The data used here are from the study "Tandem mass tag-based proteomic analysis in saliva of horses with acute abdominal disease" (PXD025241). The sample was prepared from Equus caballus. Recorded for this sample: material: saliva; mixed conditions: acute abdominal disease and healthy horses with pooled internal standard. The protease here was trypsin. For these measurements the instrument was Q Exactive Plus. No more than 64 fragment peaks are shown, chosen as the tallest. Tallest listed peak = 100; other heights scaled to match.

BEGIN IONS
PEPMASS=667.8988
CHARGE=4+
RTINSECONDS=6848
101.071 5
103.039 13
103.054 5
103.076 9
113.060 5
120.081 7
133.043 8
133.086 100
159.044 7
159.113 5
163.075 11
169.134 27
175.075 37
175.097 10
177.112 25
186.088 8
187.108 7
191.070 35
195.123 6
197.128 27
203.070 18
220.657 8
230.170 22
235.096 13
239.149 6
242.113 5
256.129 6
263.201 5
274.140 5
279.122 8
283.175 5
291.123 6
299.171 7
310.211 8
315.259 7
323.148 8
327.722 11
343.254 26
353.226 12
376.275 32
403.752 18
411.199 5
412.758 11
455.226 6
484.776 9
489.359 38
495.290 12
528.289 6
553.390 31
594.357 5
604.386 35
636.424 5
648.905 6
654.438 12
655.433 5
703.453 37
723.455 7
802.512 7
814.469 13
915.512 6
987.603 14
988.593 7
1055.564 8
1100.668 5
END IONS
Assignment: (+229.16)-IPITC(+57.02)TASVSLPVIGQVVDLK(+229.16)
Assignment confidence: very strong, 99%
Modifications: a TMT 6/10/11-plex tag on the N-terminus, carbamidomethylation on C5 and a TMT 6/10/11-plex tag on K21
Molecular formula: C115[13C]8H212N26[15N]2O34S
Monoisotopic mass: 2667.5651 Da
Mass error: +0.4 ppm
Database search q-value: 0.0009
Measured neutral mass: 2667.566 Da
Stretches of unproven order: P2-I3, A7-L11, P12-I14, G15-V17
Peak assignments: {"101.071": "imm. Q", "133.043": "imm. C(cam)", "230.170": "whole tag", "256.129": "internal SVS-H2O", "274.140": "internal SVS", "299.171": "internal IGQ", "310.211": "internal LPV", "315.259": "a1", "343.254": "b1", "376.275": "y1", "489.359": "y2", "495.290": "internal PVIGQ", "553.390": "b3", "594.357": "internal PVIGQV", "604.386": "y3", "636.424": "b4-H2O", "648.905": "y10^2+", "654.438": "b4", "703.453": "y4", "814.469": "b5", "915.512": "b6", "987.603": "y7", "1055.564": "b8-H2O"}